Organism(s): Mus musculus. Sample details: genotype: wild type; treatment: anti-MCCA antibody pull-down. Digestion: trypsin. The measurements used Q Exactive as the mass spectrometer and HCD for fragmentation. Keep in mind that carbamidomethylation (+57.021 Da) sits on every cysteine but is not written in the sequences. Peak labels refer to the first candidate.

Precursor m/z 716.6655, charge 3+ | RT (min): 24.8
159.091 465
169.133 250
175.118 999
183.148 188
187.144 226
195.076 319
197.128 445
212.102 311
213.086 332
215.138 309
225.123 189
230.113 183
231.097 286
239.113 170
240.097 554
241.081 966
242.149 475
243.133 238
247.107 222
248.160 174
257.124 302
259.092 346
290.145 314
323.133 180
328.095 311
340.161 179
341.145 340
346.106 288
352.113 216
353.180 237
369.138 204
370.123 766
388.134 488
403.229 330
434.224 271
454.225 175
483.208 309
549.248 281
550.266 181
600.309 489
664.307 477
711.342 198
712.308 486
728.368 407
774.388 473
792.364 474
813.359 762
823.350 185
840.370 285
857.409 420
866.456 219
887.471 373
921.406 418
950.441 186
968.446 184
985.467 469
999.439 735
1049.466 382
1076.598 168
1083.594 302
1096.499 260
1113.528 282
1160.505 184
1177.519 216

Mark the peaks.
y1+ (175.118), a2+ (231.097), b2-H2O+ (241.081), b2+ (259.092), y2+ (290.145), b3-H2O+ (370.123), b3+ (388.134), y3+ (403.229), b4-H2O+ (483.208), y4+ (550.266), y5-CH4SO+ (600.309), y5+ (664.307), y6-CH4SO+ (728.368), y6+ (792.364), b7-H2O+ (840.370), y7-CH4SO+ (857.409), y7+ (921.406), y8-CH4SO+ (985.467), y8+ (1049.466), y9-CH4SO+ (1113.528), y9-NH3+ (1160.505), y9+ (1177.519)

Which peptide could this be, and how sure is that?
EEELQQTLQQEQNM[Oxidation]LDR
Assignment confidence: 99%